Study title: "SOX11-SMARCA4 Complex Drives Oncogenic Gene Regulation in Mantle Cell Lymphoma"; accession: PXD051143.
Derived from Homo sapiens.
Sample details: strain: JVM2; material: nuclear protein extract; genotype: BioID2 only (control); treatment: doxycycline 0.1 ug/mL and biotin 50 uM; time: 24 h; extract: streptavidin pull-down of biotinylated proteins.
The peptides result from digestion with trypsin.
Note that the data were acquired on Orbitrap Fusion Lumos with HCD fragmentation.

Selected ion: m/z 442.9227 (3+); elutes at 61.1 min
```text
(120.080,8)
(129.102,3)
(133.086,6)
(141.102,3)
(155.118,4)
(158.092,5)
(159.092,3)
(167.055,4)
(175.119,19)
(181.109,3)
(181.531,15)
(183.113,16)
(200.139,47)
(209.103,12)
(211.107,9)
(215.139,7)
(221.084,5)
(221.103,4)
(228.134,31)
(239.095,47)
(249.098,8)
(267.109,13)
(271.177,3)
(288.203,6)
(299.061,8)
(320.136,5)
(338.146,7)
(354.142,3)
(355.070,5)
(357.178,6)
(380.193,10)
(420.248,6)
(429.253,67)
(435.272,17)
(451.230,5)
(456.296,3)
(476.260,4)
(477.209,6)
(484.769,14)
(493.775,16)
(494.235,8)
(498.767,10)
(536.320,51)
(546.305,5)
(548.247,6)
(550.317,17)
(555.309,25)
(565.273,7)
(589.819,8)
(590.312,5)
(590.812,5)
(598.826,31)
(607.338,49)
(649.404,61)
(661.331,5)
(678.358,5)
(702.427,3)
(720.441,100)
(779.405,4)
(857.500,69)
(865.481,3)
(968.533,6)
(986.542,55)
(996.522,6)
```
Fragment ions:
- y6, 720.44
- y7, 857.50
- y7++, 429.25
- y5, 649.40
- y8, 986.54
- y4, 536.32
- y10++, 607.34
- a2, 200.14
- b2, 228.13
- y10-NH3++, 598.83
- y1, 175.12
- y3, 435.27
- y9++, 550.32
- y8++, 493.78
- y8-H2O++, 484.77
- internal EH, 267.11
- internal HA, 209.10
- internal IEH, 380.19
- b2-NH3, 211.11
- internal NIEH, 494.24
- internal EH-H2O, 249.10
- immonium F, 120.08
- internal EHA, 338.15
- internal LT, 215.14
- y2, 288.20
- internal NIE, 357.18
- y8-H2O, 968.53
- y7-H2O++, 420.25
- y1-NH3, 158.09
- b6, 678.36
- b6-NH3, 661.33
- internal EHA-H2O, 320.14
- internal IEHA, 451.23
- y2-NH3, 271.18
- y6-H2O, 702.43
- internal HA-CO, 181.11
Leading candidate: INIEHALTFLR
Assignment confidence: 99%
Monoisotopic mass: 1325.7456 Da | Share of listed intensity explained: 78% | Backbone bonds with an ion: 10 of 10 | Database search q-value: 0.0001 | Order taken from the database: none